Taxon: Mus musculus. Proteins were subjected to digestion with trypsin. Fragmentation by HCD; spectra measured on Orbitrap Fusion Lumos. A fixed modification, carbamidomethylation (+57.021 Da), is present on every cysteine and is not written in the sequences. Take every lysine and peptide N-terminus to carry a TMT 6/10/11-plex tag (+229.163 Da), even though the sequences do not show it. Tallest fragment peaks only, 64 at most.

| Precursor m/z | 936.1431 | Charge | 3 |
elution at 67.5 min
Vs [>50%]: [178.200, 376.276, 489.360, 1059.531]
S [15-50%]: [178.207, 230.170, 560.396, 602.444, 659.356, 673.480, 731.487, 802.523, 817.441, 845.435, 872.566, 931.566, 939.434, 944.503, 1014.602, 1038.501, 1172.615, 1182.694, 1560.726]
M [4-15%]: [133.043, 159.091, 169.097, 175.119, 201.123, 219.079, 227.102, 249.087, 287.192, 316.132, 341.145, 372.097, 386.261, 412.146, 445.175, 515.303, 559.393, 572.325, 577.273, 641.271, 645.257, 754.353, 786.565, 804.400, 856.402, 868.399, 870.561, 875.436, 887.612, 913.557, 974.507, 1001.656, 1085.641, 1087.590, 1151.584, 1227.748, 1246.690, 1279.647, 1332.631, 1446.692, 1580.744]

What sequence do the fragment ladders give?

The precursor, m/z 936.1431 with charge state 3+, has neutral mass 2805.407 Da.

y ions read from the C-terminal end; the starting point is water plus a proton (19.018):
y1 376.276: +357.258 = K(+229.16)
y2 489.360: +113.084 = L/I
y3 602.444: +113.084 = L/I
y4 731.487: +129.043 = E
y5 802.523: +71.036 = A
y6 931.566: +129.043 = E
y? 1246.690: +315.124 = perhaps E + W (order unknown)
End of the y ladder to MH+: 1559.72 = unidentified residues

b ions in order from the N-terminus, measured from a proton (1.007):
b1 287.192: +286.185 = G with the terminal +229.16
b2 386.261: +99.069 = V
b3 515.303: +129.042 = E
b4 572.325: +57.022 = G
b5 659.356: +87.031 = S
b6 845.435: +186.079 = W
b7 944.503: +99.068 = V
b8 1059.531: +115.028 = D
b9 1172.615: +113.084 = L/I
b11 1446.692: +274.077 = perhaps C(+57.02) + N (order unknown)
b12 1560.726: +114.034 = N

These singly charged ions give only part of the sequence: GVEGSWVDL[274.077 Da]N[315.124 Da]EAELLK. L is written for L/I.

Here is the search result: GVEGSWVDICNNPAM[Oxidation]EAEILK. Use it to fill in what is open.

C[Carbamidomethyl]N accounts for the 274.077 gap (calc. 274.074).
PAM[Oxidation] accounts for the 315.124 gap (calc. 315.125).
Peptide mass: 2805.408 Da (calculated).

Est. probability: 99%
Annotated peaks: 133.043 [imm C(cam)]; 159.091 [imm W]; 169.097 [internal-PA]; 219.079 [internal-AM[Oxidation]]; 230.170 [tag ion]; 287.192 [b1]; 316.132 [internal-PAM[Oxidation]]; 376.276 [y1]; 386.261 [b2]; 445.175 [internal-PAM[Oxidation]E]; 489.360 [y2]; 515.303 [b3]; 572.325 [b4]; 602.444 [y3]; 645.257 [internal-PAM[Oxidation]EAE]; 659.356 [b5]; 731.487 [y4]; 802.523 [y5]; 817.441 [a6]; 845.435 [b6]; 913.557 [y6-H2O]; 931.566 [y6]; 944.503 [b7]; 1014.602 [y7-CH4SO]; 1059.531 [b8]; 1085.641 [y8-CH4SO]; 1172.615 [b9]; 1182.694 [y9-CH4SO]; 1246.690 [y9]; 1446.692 [b11]; 1560.726 [b12]